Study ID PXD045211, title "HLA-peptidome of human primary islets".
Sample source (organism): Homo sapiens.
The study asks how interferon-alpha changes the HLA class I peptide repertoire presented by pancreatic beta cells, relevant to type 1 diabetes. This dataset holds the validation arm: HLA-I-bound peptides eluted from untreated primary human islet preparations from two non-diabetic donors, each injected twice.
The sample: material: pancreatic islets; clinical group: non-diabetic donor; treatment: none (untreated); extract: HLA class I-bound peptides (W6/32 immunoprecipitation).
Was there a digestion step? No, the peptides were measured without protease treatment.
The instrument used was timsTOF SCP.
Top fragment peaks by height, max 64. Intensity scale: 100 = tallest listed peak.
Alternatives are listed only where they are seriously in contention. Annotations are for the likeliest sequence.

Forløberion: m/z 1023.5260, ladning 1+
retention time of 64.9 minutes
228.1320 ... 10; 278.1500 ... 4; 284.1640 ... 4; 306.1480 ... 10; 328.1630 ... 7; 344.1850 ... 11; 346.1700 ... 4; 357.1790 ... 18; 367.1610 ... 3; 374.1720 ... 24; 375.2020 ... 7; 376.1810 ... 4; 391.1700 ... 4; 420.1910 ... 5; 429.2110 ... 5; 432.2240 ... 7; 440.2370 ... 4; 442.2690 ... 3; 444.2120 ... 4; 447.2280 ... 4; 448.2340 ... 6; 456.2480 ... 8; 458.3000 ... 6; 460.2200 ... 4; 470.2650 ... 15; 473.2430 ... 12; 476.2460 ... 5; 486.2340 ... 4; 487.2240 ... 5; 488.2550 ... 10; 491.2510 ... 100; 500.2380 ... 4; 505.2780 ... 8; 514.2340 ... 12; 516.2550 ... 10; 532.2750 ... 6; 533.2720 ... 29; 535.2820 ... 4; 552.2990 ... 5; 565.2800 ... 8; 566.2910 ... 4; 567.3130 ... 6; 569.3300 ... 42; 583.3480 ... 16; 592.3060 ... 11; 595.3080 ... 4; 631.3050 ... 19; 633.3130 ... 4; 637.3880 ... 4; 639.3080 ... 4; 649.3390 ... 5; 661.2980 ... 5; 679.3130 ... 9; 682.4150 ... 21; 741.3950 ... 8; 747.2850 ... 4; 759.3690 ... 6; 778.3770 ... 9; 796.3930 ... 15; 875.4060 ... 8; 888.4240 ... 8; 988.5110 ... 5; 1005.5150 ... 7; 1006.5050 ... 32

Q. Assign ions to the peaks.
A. [(491.2510, "y4"), (592.3060, "y5 +T"), (796.3930, "y7 +FG"), (228.1320, "b2 +NI"), (375.2020, "b3 +F"), (432.2240, "b4 +G"), (533.2720, "b5 +T"), (759.3690, "b7 +PE"), (376.1810, "y3-H2O"), (473.2430, "y4-H2O"), (631.3050, "y6-H2O"), (778.3770, "y7-H2O"), (516.2550, "b5-NH3"), (888.4240, "b8-H2O"), (505.2780, "a5"), (1005.5150, "parent-H2O"), (1006.5050, "parent-NH3"), (306.1480, "int. FGT"), (374.1720, "int. PEF")]

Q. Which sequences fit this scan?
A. NIFGTPEFV
Probability: 99%
Lower-ranked matches: none close

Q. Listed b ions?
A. b2, b3, b4, b5 and b7.